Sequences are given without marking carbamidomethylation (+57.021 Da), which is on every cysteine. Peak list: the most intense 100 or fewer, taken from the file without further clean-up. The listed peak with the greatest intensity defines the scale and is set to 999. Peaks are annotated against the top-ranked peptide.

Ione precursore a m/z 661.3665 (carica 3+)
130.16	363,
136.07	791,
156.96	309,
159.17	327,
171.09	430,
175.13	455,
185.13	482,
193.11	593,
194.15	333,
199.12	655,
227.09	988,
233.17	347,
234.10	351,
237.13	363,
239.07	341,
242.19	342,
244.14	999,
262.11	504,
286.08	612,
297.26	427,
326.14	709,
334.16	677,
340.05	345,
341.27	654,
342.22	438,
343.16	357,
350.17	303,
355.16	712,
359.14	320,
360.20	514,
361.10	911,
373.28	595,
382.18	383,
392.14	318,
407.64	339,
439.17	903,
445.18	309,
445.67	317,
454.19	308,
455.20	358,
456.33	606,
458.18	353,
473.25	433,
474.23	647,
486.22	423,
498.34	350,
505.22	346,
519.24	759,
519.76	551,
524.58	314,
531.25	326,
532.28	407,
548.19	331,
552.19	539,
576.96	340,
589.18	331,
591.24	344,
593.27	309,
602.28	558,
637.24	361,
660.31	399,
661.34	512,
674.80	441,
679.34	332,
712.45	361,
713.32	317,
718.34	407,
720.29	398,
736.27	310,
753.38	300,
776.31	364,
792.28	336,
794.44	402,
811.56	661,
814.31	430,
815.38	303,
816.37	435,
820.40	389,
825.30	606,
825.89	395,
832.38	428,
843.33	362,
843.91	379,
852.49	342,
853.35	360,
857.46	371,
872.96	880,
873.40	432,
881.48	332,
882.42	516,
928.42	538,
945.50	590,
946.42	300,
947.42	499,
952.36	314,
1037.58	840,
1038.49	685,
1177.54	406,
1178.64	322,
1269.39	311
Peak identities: 244.14 (y2 +PK), 373.28 (y3 +E), 486.22 (y4 +I), 712.45 (y6 +LL), 811.56 (y7 +V), 1037.58 (y9 +PE), 519.24 (y9²⁺), 262.11 (b2 +M[Oxidation]N), 361.10 (b3 +V), 474.23 (b4 +I), 602.28 (b5 +Q), 832.38 (b7 +TE), 945.50 (b8 +I), 473.25 (b8²⁺), 234.10 (a2), 946.42 (b8 isotope), 1038.49 (y9 isotope)
Likeliest peptide: M[Oxidation]NVIQTEIPEVLLIEPK
Probability: 99%
Mods: oxidation on M1
Molecular formula: C89H152N20O28S
Error: -1.5 ppm
Share of listed intensity explained: 22%
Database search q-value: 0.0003
Protein match: dTDP-4-dehydrorhamnose 3,5-epimerase (Tery_1346, Q116B4)
Measured neutral mass: 1981.078 Da
Residues the ladder does not order: M1-N2, T6-E7, P9-E10, P16-K17

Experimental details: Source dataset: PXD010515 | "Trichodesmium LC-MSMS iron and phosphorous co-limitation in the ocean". Biological source: Trichodesmium erythraeum IMS101. Recorded for this sample: strain: IMS101. The digesting enzyme was trypsin. What were the spectra measured on? Orbitrap Fusion. Fragment masses are of low resolution, good to about 0.5 m/z.